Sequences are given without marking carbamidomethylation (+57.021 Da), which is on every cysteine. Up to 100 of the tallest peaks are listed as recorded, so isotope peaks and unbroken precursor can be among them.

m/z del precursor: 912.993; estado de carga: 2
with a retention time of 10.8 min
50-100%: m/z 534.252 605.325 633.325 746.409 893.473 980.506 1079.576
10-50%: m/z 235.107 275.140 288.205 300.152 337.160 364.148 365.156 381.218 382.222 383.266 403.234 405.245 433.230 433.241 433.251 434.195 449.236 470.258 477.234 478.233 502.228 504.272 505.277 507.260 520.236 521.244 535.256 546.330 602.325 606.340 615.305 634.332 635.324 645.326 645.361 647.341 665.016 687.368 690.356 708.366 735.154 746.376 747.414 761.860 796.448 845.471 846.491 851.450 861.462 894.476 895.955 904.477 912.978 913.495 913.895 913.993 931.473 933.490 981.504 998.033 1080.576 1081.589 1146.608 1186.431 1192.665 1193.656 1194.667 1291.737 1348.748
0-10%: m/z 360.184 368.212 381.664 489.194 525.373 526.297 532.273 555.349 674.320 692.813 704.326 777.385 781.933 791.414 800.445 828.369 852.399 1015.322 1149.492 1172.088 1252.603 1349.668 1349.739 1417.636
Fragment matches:
y2	288.205
y3	403.234
y5	645.361
y7	893.473
y8	980.506
y10	1192.665
y11	1291.737
y12	1348.748
b2	235.107
b3	364.148
b4	477.234
b5	534.252
b6	633.325
b7	746.409
b8	845.471
b10	1079.576
b6-H2O	615.305
a4	449.236
a6	605.325
precursor-NH3²⁺	904.477
int. IGVI	383.266
b4 isotope	478.233
b5 isotope	535.256
b6 isotope	634.332
b7 isotope	747.414
y7 isotope	894.476
y8 isotope	981.504
b10 isotope	1080.576
Interpretation: YAEIGVIVSFTEIDIR (prob. 98%)
Modified residues: none
Chemical formula: C84H133N19O26
Calculated monoisotopic mass: 1823.9669 Da
Backbone bonds with an ion: 12 of 15
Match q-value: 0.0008
Protein match: Endo-1,4-beta-xylanase Z (xynZ, P10478)
Location: 743-758
Protein's organism: Acetivibrio thermocellus
Stretches of unproven order: Y1-A2, E12-I13, I15-R16

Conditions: Sample: Acetivibrio thermocellus DSM 2360. The sample: strain: DSM 2360; material: secretome; medium: MTC medium with cellobiose. Digestion of the proteins employed trypsin. The experiment used timsTOF HT as its mass spectrometer.